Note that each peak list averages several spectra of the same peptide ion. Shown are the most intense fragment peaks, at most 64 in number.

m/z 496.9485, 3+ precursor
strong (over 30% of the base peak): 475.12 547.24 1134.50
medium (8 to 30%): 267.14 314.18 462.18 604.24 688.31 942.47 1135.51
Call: LLKPFDDLVVDSK [90%]
Modifications: none
Chemical formula: C69H113N15O21
Cleavages seen: 3 of 12
Order not fixed by the main ion series: L2-K3, P4-L8, V9-K13
Assignments:
m/z 547.24: y5
m/z 688.31: y12++
m/z 942.47: b8
m/z 1134.50: y10
m/z 1135.51: y10 13C

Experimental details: The sample was sourced from Zea mays. Fragment ions were generated by HCD. Low-resolution MS/MS; allow 0.5 m/z on fragment masses.